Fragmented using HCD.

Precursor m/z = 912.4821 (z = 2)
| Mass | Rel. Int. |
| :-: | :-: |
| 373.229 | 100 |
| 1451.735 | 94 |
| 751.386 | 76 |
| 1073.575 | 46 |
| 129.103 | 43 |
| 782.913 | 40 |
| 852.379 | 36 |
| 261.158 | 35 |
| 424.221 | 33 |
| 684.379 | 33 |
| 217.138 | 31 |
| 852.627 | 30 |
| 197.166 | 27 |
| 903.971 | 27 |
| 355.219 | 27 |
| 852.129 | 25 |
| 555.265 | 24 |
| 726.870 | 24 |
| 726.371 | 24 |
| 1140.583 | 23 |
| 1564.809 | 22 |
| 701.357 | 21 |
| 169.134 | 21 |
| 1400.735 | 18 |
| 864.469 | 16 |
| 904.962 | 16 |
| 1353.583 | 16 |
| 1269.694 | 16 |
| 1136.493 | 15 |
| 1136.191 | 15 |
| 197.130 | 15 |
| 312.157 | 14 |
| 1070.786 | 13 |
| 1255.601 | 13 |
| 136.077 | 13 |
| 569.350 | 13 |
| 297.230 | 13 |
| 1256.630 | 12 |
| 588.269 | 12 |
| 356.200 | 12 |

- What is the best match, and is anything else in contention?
  KMLPVDEFLPVMYNK
ID confidence: near certain, 99%

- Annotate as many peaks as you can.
  261.158,y_2+
424.221,y_3+
555.265,y_4+
751.386,y_6+
864.469,y_7+
1140.583,y_9+
1255.601,y_10+
1451.735,y_12+
726.371,y_12++
1564.809,y_13+
782.913,y_13++
373.229,b_3+
569.350,b_5+
684.379,b_6+
1073.575,b_9+
1269.694,b_11+
1400.735,b_12+
129.103,y_1-H2O+
355.219,b_3-H2O+
356.200,b_3-NH3+
903.971,parent-NH3++
169.134,int(PV-CO)
197.130,int(PV)
312.157,int(PVD)
588.269,int(PVDEF)
701.357,int(PVDEFL)
136.077,immonium Y
726.870,y_12++ M+1

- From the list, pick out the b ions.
  b3, b5, b6, b9, b11 and b12.

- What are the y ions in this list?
  y2, y3, y4, y6, y7, y9, y10, y12 and y13.

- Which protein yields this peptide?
  Procollagen galactosyltransferase 2 (COLGALT2, Q8IYK4), residues 518 to 532.